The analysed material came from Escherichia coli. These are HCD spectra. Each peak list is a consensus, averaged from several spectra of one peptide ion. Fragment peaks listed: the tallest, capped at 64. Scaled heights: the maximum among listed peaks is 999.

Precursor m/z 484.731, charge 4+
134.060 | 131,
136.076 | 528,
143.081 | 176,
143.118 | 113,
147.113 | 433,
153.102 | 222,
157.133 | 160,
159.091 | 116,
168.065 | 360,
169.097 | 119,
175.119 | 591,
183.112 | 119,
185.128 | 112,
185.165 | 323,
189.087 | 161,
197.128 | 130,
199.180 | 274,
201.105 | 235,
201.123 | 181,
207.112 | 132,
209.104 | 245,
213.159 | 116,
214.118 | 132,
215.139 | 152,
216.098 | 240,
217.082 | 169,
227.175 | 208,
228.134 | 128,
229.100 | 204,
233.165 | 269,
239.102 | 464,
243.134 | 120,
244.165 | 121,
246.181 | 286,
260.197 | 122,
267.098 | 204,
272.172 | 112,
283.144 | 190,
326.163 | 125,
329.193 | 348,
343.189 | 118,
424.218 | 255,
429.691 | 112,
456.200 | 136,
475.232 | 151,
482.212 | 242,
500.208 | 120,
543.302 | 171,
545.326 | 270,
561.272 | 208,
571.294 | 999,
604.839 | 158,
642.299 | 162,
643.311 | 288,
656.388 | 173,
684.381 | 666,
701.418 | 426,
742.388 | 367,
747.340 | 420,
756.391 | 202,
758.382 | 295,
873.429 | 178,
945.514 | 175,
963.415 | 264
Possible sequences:
- WRVEIMSASEGEHGGYK	very strong
Modified residues: none
Share of listed intensity explained: 32%
Bond coverage: 8 of 16
From protein: Peptide chain release factor RF1 (prfA, P0A7I0)
Order taken from the database: W1-R2, V3-E4, M6-A8, S9-E10, G11-E12, G14-Y16
Ions assigned:
Y immonium 136.076
y(1) 147.113
W immonium 159.091
b(2)-NH3 326.163
b(2) 343.189
y(4) 424.218
y(8)-H2O²⁺ 429.691
y(9)²⁺ 482.212
a(4) 543.302
y(5) 561.272
b(4) 571.294
a(5) 656.388
b(5) 684.381
y(7) 747.340
y(9) 963.415